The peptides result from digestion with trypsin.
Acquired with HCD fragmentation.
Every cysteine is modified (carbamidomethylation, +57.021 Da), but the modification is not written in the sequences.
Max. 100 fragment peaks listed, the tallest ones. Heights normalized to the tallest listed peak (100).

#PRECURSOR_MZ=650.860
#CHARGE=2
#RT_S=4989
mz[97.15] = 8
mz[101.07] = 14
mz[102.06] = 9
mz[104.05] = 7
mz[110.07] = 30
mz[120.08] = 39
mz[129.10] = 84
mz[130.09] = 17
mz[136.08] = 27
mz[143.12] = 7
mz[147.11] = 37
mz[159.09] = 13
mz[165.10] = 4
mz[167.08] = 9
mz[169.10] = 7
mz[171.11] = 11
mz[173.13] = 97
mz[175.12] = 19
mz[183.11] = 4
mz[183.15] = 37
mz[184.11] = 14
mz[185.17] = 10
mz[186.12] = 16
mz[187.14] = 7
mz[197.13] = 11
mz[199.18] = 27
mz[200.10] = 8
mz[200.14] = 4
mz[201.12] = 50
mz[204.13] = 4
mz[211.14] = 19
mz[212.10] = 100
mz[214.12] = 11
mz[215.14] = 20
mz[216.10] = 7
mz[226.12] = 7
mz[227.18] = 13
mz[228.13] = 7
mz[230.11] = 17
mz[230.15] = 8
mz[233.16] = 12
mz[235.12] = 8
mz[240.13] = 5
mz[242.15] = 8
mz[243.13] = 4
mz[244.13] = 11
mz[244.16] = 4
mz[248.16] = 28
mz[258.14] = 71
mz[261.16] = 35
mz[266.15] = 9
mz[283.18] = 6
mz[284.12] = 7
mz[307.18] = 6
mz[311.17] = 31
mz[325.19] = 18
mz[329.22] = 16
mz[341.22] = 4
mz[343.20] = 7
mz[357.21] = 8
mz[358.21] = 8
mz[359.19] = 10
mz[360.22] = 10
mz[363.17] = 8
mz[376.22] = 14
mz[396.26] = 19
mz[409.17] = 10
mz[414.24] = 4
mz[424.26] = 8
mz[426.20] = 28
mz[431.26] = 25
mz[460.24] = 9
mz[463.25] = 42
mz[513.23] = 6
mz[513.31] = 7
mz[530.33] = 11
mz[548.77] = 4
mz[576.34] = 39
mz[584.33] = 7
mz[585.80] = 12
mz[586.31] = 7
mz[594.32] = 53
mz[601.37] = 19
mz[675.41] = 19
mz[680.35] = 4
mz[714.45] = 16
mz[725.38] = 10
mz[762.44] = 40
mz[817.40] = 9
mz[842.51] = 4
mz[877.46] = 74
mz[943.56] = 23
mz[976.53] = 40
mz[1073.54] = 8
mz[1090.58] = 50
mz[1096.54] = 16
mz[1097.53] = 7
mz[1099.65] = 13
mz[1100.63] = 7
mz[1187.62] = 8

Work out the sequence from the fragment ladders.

For precursor m/z 650.860 and charge 2+: neutral mass 1299.705 Da.

y series, C-terminal end first, starting from the mass of water plus a proton (19.018):
y1 147.11: +128.09 = K
y2 248.16: +101.05 = T
y3 376.22: +128.06 = Q
y4 463.25: +87.03 = S
y5 576.34: +113.09 = L/I
y6 675.41: +99.07 = V
y7 762.44: +87.03 = S
y8 877.46: +115.02 = D
y9 976.53: +99.07 = V
y10 1090.58: +114.05 = N
y11 1187.62: +97.04 = P
Delta (MH+ - last y): 113.09 = L/I

Starting from a proton (1.007), the b series reads from the N-terminus:
b2 211.14: +210.13 = possibly L/I + P
b3 325.19: +114.05 = N
b4 424.26: +99.07 = V
b ion 725.38: +301.12 = possibly D + W

The peptide LPNVDSVLSQTK is the match, with a theoretical mass of 1299.703 Da. Telling L from I takes more than these masses.

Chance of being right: 99%
Identified fragments:
  101.07 Q immonium
  129.10 y1-H2O
  130.09 y1-NH3
  147.11 y1
  183.15 a2
  211.14 b2
  230.15 y2-H2O
  248.16 y2
  307.18 b3-H2O
  311.17 int PNV
  325.19 b3
  358.21 y3-H2O
  359.19 y3-NH3
  376.22 y3
  396.26 a4
  424.26 b4
  426.20 int PNVD
  463.25 y4
  513.23 int PNVDS
  576.34 y5
  585.80 y11-NH3++
  594.32 y11++
  675.41 y6
  725.38 b7
  762.44 y7
  877.46 y8
  976.53 y9
  1090.58 y10
  1187.62 y11